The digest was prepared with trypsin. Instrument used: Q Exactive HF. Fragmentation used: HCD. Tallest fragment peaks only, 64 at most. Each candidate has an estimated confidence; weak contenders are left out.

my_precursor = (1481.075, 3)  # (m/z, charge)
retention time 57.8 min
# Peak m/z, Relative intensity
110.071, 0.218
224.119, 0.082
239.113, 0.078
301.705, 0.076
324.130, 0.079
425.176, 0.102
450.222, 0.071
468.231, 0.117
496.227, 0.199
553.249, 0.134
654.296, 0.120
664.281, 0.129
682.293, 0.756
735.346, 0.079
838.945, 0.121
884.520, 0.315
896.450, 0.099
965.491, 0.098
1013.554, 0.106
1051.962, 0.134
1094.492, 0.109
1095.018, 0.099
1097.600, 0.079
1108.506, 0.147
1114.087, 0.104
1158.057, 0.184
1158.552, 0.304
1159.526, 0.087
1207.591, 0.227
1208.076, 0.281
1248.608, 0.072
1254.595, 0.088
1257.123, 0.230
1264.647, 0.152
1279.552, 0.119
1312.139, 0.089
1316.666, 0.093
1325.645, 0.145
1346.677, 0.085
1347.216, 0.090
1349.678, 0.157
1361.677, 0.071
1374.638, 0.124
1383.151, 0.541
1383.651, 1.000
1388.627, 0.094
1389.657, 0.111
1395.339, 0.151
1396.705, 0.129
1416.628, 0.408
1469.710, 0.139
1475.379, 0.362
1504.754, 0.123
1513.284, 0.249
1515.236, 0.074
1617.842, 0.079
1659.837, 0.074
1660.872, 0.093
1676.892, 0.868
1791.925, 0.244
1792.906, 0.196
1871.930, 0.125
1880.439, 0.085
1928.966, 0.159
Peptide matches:
1. WATHGEPSEVNAHPHVSEHIVVVHN(deam)GIIENHEPLREELK	probable
Calculated mass: 4440.1999 Da
Share of listed intensity explained: 79%
Cleavages seen: 18 of 38
Observed mass: 4440.203 Da
Order not shown by the fragments: W1-T3, P7-V10, N11-A12, P14-V16, S17-H19, G26-E29, N30-H31, P33-K39
Fragment ions:
110.071 → H immonium
239.113 → int(TH)
324.130 → int(HGE)
425.176 → int(THGE)
468.231 → a4+
496.227 → b4+
553.249 → b5+
654.296 → a6+
664.281 → b6-H2O+
682.293 → b6+
838.945 → y14++
884.520 → y7+
896.450 → y15++
1013.554 → y8+
1051.962 → b19++
1094.492 → b10+
1108.506 → b20++
1158.057 → b21++
1158.552 → b21++ isotope
1207.591 → b22++
1248.608 → b23-NH3++
1257.123 → b23++
1264.647 → y10+
1279.552 → b12+
1316.666 → b24-H2O++
1325.645 → b24++
1346.677 → y23++
1361.677 → y36+++
1374.638 → b25-NH3++
1383.151 → b25++
1383.651 → b25++ isotope
1388.627 → a13+
1416.628 → b13+
1475.379 → precursor-NH3+++
1504.754 → y26-NH3++
1513.284 → y26++
1659.837 → y14-NH3+
1676.892 → y14+
1791.925 → y15+
1871.930 → y33-NH3++
1880.439 → y33++
1928.966 → y16+